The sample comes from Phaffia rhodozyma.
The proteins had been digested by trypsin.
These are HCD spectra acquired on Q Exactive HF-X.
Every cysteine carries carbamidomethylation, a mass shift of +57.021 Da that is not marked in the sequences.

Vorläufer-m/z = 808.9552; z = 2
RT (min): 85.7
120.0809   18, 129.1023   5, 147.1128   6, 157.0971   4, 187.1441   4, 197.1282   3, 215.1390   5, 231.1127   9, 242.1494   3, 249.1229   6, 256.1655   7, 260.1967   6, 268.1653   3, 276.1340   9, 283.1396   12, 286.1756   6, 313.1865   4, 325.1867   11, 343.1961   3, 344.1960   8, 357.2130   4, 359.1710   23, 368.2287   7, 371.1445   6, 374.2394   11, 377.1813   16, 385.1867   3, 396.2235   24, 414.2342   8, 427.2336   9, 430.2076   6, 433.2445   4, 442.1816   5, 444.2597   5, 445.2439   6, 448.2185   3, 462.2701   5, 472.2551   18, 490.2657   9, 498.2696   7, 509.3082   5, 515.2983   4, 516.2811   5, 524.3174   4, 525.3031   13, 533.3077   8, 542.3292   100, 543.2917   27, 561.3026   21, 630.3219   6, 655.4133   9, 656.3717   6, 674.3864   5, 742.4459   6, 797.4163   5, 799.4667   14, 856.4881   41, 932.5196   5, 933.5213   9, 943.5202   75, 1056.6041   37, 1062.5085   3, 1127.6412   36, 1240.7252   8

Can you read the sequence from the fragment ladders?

Precursor m/z 808.9552, charge 2+, neutral mass 1615.896 Da.

Reading the y ions from the C-terminus, with water plus a proton (19.018) as the start:
y1 147.1128: +128.0950 = K
y2 260.1967: +113.0839 = L/I
y3 374.2394: +114.0427 = N
y5 542.3292: +168.0898 = a gap that could be A + P
y6 655.4133: +113.0841 = L/I
y7 742.4459: +87.0326 = S
y8 799.4667: +57.0208 = G
y9 856.4881: +57.0214 = G
y10 943.5202: +87.0321 = S
y11 1056.6041: +113.0839 = L/I
y12 1127.6412: +71.0371 = A
y13 1240.7252: +113.0840 = L/I
Subtracting the last y ion from MH+: 376.18 = a gap, left open

Start at 1.007 (a proton) and follow the b series from the N-terminus:
b? 276.1340: +275.1267 = a gap that could be F + Q, or K + M(+15.99)
b? 377.1813: +101.0473 = T
b? 490.2657: +113.0844 = L/I
b? 561.3026: +71.0369 = A
b? 674.3864: +113.0838 = L/I

The steps fix (275.1267 Da)TLALSGGSL(168.0898 Da)NLK, where a mass stands for residues that they leave open. Any L could be I.

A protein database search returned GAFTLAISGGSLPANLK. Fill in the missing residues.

The gap of 275.1267 is GAF, calculated 275.127.
The gap of 168.0898 is PA, calculated 168.090.
Its calculated mass is 1615.893 Da, and the precursor gives 1615.896.

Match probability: 99%
What each peak is: 120.08 -> imm. F; 129.10 -> y1-H2O; 147.11 -> y1; 187.14 -> int TL-CO; 197.13 -> int TL-H2O; 215.14 -> int TL; 231.11 -> int FT-H2O; 249.12 -> int FT; 260.20 -> y2; 268.17 -> int TLA-H2O; 276.13 -> b3; 283.14 -> int PAN; 286.18 -> int TLA; 357.21 -> y3-NH3; 359.17 -> b4-H2O; 374.24 -> y3; 377.18 -> b4; 396.22 -> int LPAN; 433.24 -> int AFTL; 462.27 -> a5; 490.27 -> b5; 525.30 -> y5-NH3; 533.31 -> a6; 542.33 -> y5; 543.29 -> b6-H2O; 561.30 -> b6; 655.41 -> y6; 656.37 -> b7-H2O; 674.39 -> b7; 742.45 -> y7; 799.47 -> y8; 856.49 -> y9; 943.52 -> y10; 1056.60 -> y11; 1127.64 -> y12; 1240.73 -> y13